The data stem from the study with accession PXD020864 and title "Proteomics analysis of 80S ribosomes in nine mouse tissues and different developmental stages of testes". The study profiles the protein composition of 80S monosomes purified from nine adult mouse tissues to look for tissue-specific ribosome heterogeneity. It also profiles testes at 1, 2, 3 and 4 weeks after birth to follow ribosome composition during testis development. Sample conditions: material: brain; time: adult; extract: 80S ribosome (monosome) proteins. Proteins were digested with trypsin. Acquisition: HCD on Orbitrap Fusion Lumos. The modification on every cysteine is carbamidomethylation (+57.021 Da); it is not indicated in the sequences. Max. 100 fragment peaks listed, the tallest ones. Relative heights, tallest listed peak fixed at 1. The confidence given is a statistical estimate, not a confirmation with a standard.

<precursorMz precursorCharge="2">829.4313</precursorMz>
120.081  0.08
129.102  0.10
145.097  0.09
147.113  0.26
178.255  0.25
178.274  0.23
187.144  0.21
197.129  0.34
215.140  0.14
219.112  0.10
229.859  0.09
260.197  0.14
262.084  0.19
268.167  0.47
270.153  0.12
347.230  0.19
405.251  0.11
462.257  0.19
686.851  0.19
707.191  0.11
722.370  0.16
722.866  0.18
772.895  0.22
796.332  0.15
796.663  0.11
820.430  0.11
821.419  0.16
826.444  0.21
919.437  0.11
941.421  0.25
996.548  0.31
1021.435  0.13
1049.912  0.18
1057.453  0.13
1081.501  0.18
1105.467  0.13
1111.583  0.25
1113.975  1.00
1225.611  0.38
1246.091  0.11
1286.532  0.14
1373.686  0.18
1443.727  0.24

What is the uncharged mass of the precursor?
It is 1656.848 Da, since (m/z − 1.00728) × 2 gives that value.

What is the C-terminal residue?
Lysine, symbol K.

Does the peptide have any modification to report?
No, there is none to report.

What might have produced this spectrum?
ITAFNDGLNHLDSLK
ID confidence: high

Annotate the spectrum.
147.113 is y1; 260.197 is y2; 347.230 is y3; 462.257 is y4; 826.444 is y7; 996.548 is y9; 1111.583 is y10; 1225.611 is y11; 686.851 is y12^2; 1443.727 is y13; 722.370 is y13^2; 772.895 is y14^2; 215.140 is b2; 129.102 is y1-H2O; 197.129 is b2-H2O; 268.167 is b3-H2O; 187.144 is a2; 820.430 is p-H2O^2; 219.112 is internal AF; 120.081 is imm(F); 722.866 is y13^2 iso1

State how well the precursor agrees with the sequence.
From the calculated m/z, 829.4308, an error of +0.6 ppm follows.

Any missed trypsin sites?
None.